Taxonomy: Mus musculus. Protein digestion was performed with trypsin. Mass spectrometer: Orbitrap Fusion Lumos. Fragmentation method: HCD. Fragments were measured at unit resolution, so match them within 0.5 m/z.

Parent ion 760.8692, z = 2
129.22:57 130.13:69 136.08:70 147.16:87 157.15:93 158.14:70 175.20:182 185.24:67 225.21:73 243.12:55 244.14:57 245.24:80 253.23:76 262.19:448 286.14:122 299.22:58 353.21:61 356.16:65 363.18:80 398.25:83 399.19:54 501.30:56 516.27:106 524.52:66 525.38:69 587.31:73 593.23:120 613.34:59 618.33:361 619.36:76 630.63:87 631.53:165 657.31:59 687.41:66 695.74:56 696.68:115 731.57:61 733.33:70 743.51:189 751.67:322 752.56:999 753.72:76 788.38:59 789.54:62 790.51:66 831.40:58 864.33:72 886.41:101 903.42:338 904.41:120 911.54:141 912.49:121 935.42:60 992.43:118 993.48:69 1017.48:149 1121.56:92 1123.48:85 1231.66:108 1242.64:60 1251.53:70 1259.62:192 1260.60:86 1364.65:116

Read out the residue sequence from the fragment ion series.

In neutral form, the 2+ precursor at m/z 760.8692 has a mass of 1519.724 Da.

y fragments, read from the C-terminus, starting with one water and one proton (19.018):
y1 175.20: +156.18 = R
y2 262.19: +86.99 = S
y(n) 618.33: +356.14 = a gap (residues unknown)
y(n) 733.33: +115.00 = D
y(n) 864.33: +131.00 = M
y(n) 992.43: +128.10 = K/Q
y(n) 1123.48: +131.05 = M
y(n) 1251.53: +128.05 = K/Q
y(n) 1364.65: +113.12 = L/I
Remaining mass between the last y ion and MH+: 156.08 = R

From a start of one proton (1.007), the b ions read from the N-terminal end:
b(n) 398.25: +397.24 = a gap (residues unknown)
b(n) 657.31: +259.06 = a gap that could be C + R, or K/Q + M
b(n) 788.38: +131.07 = M
b(n) 903.42: +115.04 = D
b(n) 1017.48: +114.06 = N
b(n) 1259.62: +242.14 = a gap that could be E + L/I, or K/Q + N
The last b ion falls 243.10 short of MH+ minus water, which corresponds to a gap that could be D + K/Q, or E + N, or G + W, or R + S

Result: RL(K/Q)M(K/Q)MDN<242.14>SR, incomplete where a mass is shown. L = Leu or Ile.

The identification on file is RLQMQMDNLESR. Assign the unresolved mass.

The gap of 242.14 is LE, calculated 242.127.
Whole peptide: calculated 1519.724 Da, measured 1519.724.

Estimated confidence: confident
Interpreted peaks: 175.20 is y1, 262.19 is y2, 618.33 is y5, 733.33 is y6, 864.33 is y7, 992.43 is y8, 1123.48 is y9, 1251.53 is y10, 1364.65 is y11, 398.25 is b3, 657.31 is b5, 788.38 is b6, 903.42 is b7, 1017.48 is b8, 1259.62 is b10, 157.15 is y1-H2O, 244.14 is y2-H2O, 245.24 is y2-NH3, 253.23 is b2-NH3, 886.41 is b7-NH3, 1242.64 is b10-NH3, 129.22 is a1, 501.30 is a4, 1231.66 is a10, 751.67 is prec-H2O++, 619.36 is y5 isotope, 904.41 is b7 isotope, 993.48 is y8 isotope, 1260.60 is b10 isotope